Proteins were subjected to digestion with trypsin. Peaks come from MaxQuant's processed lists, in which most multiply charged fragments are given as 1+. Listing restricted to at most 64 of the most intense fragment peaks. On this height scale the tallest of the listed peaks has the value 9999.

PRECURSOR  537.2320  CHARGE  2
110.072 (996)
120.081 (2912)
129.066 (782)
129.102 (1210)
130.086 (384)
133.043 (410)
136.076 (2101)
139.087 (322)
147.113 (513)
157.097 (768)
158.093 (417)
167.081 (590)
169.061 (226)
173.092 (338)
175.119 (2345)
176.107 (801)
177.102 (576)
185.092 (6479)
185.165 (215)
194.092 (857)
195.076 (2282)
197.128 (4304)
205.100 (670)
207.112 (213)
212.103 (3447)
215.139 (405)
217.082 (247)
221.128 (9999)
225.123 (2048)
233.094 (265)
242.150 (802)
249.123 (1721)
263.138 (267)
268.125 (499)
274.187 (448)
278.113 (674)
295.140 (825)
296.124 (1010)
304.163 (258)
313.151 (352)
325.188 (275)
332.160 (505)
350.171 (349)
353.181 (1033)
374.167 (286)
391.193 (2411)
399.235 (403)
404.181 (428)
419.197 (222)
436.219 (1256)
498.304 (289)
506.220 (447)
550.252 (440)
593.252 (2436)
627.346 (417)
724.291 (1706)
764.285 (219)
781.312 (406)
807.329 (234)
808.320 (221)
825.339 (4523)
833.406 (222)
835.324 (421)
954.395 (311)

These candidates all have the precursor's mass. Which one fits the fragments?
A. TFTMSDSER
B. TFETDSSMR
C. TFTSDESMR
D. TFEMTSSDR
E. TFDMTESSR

A, TFTMSDSER.

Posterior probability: 99%
Fragment matches: a2 at 221.128, y7 at 825.339, immonium F at 120.081, y5 at 593.252, y3 at 391.193, y1 at 175.119, b2 at 249.123, y6 at 724.291, internal-TM-28 at 205.100, b3-18 at 332.160, y4 at 506.220, y1-17 at 158.093, b3 at 350.171, y8-18 at 954.395, y3-17 at 374.167, internal-TM at 233.094, y2 at 304.163, internal-SE at 217.082, y7-18 at 807.329, y7-17 at 808.320